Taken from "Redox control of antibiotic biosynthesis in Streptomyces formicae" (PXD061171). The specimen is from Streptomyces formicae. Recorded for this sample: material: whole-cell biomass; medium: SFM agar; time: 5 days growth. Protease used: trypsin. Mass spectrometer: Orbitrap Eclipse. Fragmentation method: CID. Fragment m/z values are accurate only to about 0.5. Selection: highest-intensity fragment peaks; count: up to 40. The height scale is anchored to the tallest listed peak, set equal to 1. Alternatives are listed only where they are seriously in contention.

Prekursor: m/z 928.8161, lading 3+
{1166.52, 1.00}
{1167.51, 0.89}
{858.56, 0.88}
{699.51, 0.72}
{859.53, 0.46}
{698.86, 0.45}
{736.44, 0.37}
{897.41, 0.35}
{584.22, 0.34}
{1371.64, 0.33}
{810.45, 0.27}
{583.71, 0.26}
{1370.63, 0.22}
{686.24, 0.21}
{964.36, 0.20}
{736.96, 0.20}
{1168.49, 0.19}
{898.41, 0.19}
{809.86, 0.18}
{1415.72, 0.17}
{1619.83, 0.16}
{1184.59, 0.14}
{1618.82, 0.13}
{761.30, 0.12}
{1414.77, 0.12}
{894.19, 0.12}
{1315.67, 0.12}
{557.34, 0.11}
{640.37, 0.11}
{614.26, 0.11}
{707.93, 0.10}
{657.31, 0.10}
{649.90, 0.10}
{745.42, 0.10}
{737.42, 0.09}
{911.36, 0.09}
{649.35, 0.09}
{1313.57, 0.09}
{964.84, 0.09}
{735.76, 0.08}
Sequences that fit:
- (tmtpro)-VLDLLPDGSTVGFPGDPENGPVER - 0.90
Calculated mass: 2783.4302 Da | Mass error: -1.3 ppm | Cleavages seen: 8 of 23 | Organism: Streptomyces formicae | Precursor neutral mass: 2783.426 Da | Residues whose order the peaks leave open: V1-L4, P6-T10, P14-D16, P17-N19, G20-R24
What each peak is: 557.34 [y5] | 584.22 [y11^2+] | 657.31 [y12^2+] | 686.24 [y13^2+] | 707.93 [b11^2+] | 736.44 [b12^2+] | 745.42 [b4] | 810.45 [b13^2+] | 858.56 [b5 or b14^2+] | 897.41 [y8] | 898.41 [y8 isotope] | 964.36 [y19^2+] | 1166.52 [y11] | 1167.51 [y11 isotope] | 1313.57 [y12] | 1315.67 [b10] | 1370.63 [y13] | 1414.77 [b11] | 1618.82 [b13] | 1619.83 [b13 isotope]